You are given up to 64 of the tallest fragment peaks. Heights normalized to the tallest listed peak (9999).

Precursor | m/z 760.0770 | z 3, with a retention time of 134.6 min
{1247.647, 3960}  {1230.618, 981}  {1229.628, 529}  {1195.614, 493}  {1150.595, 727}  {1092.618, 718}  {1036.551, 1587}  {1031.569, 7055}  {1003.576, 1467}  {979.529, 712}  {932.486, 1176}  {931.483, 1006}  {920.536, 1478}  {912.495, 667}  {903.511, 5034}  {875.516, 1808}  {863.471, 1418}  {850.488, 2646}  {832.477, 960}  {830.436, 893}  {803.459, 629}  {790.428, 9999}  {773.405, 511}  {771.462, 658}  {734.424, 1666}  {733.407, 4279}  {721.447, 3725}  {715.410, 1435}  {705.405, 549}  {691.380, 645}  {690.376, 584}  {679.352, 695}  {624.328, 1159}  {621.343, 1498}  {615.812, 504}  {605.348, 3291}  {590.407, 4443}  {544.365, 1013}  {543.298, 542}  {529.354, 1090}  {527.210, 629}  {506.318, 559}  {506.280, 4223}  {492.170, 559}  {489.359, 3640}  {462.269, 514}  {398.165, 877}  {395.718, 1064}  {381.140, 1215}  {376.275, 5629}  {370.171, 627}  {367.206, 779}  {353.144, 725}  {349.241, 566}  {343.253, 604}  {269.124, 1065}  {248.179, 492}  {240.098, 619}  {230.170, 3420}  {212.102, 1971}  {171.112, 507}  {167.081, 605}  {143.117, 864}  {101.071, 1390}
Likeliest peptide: (tmt)-FEVQGLQPNGEEMTLK(tmt) - near certain, 99%
Mods: a TMT 6/10/11-plex tag on the N-terminus and a TMT 6/10/11-plex tag on K16
Molecular formula: C95[13C]8H166N22[15N]2O31S
Precursor mass error: +0.5 ppm
Intensity explained: 75%
Backbone bonds with an ion: 14 of 15
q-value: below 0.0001
Stretches of unproven order: F1-E2
Peaks accounted for: 101.071 (immonium Q), 143.117 (internal GL-CO), 171.112 (internal GL), 212.102 (internal PN), 230.170 (intact tag), 269.124 (internal PNG), 349.241 (a1), 376.275 (y1), 398.165 (internal PNGE), 489.359 (y2), 506.280 (b2), 527.210 (internal PNGEE), 590.407 (y3), 605.348 (b3), 615.812 (y9-NH3++), 624.328 (y9++), 679.352 (y10-H2O++), 721.447 (y4), 733.407 (b4), 773.405 (y12++), 790.428 (b5), 832.477 (y5-H2O), 850.488 (y5), 875.516 (a6), 903.511 (b6), 979.529 (y6), 1003.576 (a7), 1031.569 (b7), 1036.551 (y7), 1150.595 (y8), 1229.628 (y9-H2O), 1230.618 (y9-NH3), 1247.647 (y9)

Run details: Species sampled: Felis catus. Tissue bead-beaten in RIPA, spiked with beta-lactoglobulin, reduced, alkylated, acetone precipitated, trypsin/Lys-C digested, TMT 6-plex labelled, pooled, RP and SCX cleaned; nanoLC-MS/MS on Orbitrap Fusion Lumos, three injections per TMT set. Conditions of this sample: material: kidney cortex. Protease for the digest: trypsin. Run on Orbitrap Fusion Lumos.